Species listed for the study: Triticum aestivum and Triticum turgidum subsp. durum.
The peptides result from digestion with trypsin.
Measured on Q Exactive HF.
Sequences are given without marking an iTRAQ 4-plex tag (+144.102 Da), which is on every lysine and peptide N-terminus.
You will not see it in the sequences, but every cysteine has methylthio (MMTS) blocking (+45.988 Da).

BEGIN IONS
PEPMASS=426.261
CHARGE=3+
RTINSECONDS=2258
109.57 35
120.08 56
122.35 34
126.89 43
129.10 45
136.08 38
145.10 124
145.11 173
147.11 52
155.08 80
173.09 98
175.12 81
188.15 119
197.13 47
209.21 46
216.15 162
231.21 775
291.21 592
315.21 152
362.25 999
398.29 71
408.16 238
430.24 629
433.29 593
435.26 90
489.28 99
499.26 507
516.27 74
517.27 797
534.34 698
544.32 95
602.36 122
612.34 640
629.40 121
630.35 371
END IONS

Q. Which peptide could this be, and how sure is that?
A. AVDSLLTAAK
Probability: 99%

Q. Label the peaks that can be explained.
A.
y1 291.21
y2 362.25
y3 433.29
y4 534.34
b1 216.15
b2 315.21
b3 430.24
b4 517.27
b5 630.35
y5-H2O 629.40
b4-H2O 499.26
b5-H2O 612.34
a1 188.15
a5 602.36
int. TA-CO 145.10
int. TA-H2O 155.08
int. TA 173.09
intact tag 145.11